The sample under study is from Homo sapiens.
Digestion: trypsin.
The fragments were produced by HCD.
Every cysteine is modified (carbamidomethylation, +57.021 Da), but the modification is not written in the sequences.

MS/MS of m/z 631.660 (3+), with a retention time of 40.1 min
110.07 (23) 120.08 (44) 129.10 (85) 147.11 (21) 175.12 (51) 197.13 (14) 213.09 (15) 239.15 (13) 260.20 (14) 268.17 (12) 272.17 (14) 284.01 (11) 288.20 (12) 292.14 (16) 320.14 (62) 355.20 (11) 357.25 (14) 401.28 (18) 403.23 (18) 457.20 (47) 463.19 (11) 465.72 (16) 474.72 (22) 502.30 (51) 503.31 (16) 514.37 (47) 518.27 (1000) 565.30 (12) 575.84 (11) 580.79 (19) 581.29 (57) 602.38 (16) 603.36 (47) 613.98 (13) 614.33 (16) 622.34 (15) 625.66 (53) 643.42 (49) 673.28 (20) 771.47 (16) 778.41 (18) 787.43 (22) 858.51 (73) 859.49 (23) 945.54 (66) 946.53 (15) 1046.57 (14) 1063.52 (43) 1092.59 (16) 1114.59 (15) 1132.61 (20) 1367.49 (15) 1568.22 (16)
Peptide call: [-17.0265]-QAHHTDKFSSQELILR 0.99
Monoisotopic mass: 1891.9541 Da
Matched intensity: 28%
Source protein: Protein-glutamine gamma-glutamyltransferase E (TGM3, Q08188)
Protein positions: 18-33
Protein's organism: Homo sapiens
Neutral mass: 1891.958 Da
Ions assigned:
y1 +R 175.12
y2 +L 288.20
y3 +I 401.28
y4 +L 514.37
y5 +E 643.42
y6 +Q 771.47
y7 +S 858.51
y8 +S 945.54
y9 +F 1092.59
y13^2 787.43
b3 +[-17.0265]-QAH 320.14
b4 +H 457.20
b8^2 474.72
y13-H2O^2 778.41
b8-H2O^2 465.72
a3 292.14
prec-H2O^3 625.66
imm H 110.07
imm F 120.08